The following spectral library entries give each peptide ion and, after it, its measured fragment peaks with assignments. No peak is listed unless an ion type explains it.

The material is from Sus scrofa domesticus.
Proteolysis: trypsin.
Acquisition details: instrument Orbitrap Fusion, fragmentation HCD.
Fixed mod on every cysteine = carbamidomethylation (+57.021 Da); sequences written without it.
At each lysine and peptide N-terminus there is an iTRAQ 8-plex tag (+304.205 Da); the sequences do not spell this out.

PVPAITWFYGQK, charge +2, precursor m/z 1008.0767
m/z:501.329; ab:999; ann:b2
m/z:473.334; ab:770; ann:a2
m/z:451.313; ab:739; ann:y1
m/z:636.394; ab:576; ann:y3
m/z:799.458; ab:466; ann:y4
m/z:946.527; ab:328; ann:y5
m/z:1514.823; ab:238; ann:y10
m/z:669.422; ab:206; ann:b4
m/z:402.261; ab:187; ann:b1
m/z:1132.602; ab:173; ann:y6
m/z:282.182; ab:163; ann:PAI internal
m/z:159.091; ab:139; ann:Imm-W
m/z:782.513; ab:134; ann:b5
m/z:136.076; ab:126; ann:Imm-Y
m/z:579.369; ab:115; ann:y2
m/z:1233.657; ab:114; ann:y7
m/z:374.268; ab:109; ann:a1
m/z:883.562; ab:103; ann:b6
m/z:562.345; ab:99; ann:y2-NH3
Conf.: 99%